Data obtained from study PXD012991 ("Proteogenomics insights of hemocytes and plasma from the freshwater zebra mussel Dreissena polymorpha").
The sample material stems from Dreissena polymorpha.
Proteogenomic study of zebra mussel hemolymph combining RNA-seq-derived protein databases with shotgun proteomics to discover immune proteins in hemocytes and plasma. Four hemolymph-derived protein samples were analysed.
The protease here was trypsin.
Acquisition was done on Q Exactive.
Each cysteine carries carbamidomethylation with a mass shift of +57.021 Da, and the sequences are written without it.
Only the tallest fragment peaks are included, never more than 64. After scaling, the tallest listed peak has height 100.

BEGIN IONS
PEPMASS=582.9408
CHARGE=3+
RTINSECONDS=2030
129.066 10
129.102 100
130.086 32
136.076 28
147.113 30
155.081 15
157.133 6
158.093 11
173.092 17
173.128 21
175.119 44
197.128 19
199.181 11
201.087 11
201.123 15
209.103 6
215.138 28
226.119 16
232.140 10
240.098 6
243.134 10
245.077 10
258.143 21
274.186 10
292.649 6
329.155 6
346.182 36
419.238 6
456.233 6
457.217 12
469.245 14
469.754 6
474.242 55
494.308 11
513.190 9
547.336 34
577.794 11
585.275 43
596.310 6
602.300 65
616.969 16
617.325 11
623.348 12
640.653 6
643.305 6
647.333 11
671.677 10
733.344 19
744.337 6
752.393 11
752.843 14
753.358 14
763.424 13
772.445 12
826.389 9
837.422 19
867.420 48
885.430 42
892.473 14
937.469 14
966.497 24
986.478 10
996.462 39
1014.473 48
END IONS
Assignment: ELLREEDEMQQNGR (firm)
Error: +0.2 ppm; Cleavages seen: 8 of 13; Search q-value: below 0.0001; Taxon: Dreissena polymorpha
Identified fragments: 158.093: y1-17, 175.119: y1, 215.138: a2, 232.140: y2, 243.134: b2, 245.077: ED internal, 329.155: y3-17, 346.182: y3, 456.233: y4-18, 457.217: y4-17, 474.242: y4, 494.308: b4-18, 585.275: y5-17, 602.300: y5, 623.348: b5-18, 733.344: y6, 744.337: y12-17^2, 752.393: b6-18, 752.843: y12^2, 867.420: b7-18, 885.430: b7, 986.478: a8, 996.462: b8-18, 1014.473: b8